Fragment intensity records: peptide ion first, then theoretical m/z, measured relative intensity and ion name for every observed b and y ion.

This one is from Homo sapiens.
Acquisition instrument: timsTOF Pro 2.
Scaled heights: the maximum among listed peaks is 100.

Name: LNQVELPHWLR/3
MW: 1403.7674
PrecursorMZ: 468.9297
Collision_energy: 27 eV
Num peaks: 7
354.701 91 y(5)^2
474.282 43 y(3)
611.341 100 y(4)
708.394 60 y(5)
821.478 95 y(6)
950.521 85 y(7)
1049.589 34 y(8)

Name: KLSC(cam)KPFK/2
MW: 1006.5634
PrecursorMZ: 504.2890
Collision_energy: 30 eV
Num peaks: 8
294.181 38 y(2)
329.218 36 b(3)
617.344 20 b(5)
679.360 33 y(5)
714.397 41 b(6)
766.392 30 y(6)
861.465 23 b(7)
879.476 100 y(7)

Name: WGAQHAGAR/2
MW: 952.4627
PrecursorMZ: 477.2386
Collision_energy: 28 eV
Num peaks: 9
244.108 73 b(2)
303.178 58 y(3)
374.215 87 y(4)
443.204 92 b(4)
511.274 96 y(5)
580.263 71 b(5)
639.332 80 y(6)
710.369 54 y(7)
767.391 100 y(8)

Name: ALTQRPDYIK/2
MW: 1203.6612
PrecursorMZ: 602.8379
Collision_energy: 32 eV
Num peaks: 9
423.260 77 y(3)
570.336 100 b(5)
635.340 95 y(5)
782.416 56 b(7)
791.441 45 y(6)
919.500 14 y(7)
945.479 37 b(8)
1020.547 49 y(8)
1058.563 30 b(9)

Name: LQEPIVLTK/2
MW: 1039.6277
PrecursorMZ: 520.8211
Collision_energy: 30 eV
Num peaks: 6
242.150 80 b(2)
361.245 88 y(3)
460.313 62 y(4)
670.450 49 y(6)
799.492 100 y(7)
927.551 68 y(8)

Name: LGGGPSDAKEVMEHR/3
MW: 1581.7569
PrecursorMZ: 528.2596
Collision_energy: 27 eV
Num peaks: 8
584.267 43 b(7)
649.812 51 y(11)^2
655.305 69 b(8)
671.329 28 y(5)
678.322 83 y(12)^2
706.833 50 y(13)^2
735.344 100 y(14)^2
800.372 55 y(6)

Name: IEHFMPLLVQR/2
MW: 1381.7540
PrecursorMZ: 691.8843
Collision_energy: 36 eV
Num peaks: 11
303.178 29 y(2)
380.193 78 b(3)
515.330 50 y(4)
527.261 100 b(4)
658.302 53 b(5)
725.467 52 y(6)
856.507 62 y(7)
981.523 31 b(8)
1003.576 30 y(8)
1080.591 29 b(9)
1140.635 49 y(9)

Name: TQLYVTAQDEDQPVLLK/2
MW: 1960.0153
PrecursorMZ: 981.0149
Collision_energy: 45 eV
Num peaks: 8
343.198 70 b(3)
373.281 100 y(3)
697.461 30 y(6)
706.377 33 b(6)
777.414 62 b(7)
1056.557 51 y(9)
1184.616 43 y(10)
1255.653 44 y(11)

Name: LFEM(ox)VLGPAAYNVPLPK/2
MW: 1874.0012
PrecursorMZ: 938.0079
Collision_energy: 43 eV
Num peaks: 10
454.302 93 y(4)
537.238 63 b(4)
553.371 28 y(5)
636.306 93 b(5)
806.412 61 b(7)
830.477 100 y(7)
1069.604 42 y(10)
1126.625 36 y(11)
1239.710 63 y(12)
1421.713 60 b(13)

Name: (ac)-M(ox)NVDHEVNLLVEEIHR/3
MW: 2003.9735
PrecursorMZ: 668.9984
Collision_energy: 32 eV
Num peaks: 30
304.096 39 b(2)
312.178 38 y(2)
342.177 40 y(5)^2
391.711 47 y(6)^2
403.165 41 b(3)
425.262 28 y(3)
442.184 41 b(7)^2
448.253 15 y(7)^2
499.206 38 b(8)^2
504.795 52 y(8)^2
518.192 14 b(4)
554.305 44 y(4)
555.748 29 b(9)^2
612.290 35 b(10)^2
675.872 39 y(11)^2
683.347 88 y(5)
744.402 23 y(12)^2
782.416 100 y(6)
784.293 49 b(6)
851.450 37 y(14)^2
883.361 63 b(7)
895.500 38 y(7)
908.471 37 y(15)^2
915.938 50 b(15)^2
997.404 69 b(8)
1008.584 24 y(8)
1110.488 43 b(9)
1223.573 50 b(10)
1350.738 34 y(11)
1580.726 34 b(13)

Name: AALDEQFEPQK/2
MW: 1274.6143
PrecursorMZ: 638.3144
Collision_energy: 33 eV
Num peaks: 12
371.193 63 b(4)
372.224 69 y(3)
501.267 57 y(4)
628.294 93 b(6)
648.335 57 y(5)
775.362 44 b(7)
776.394 65 y(6)
904.405 57 b(8)
905.436 100 y(7)
1020.463 96 y(8)
1129.516 65 b(10)
1133.547 30 y(9)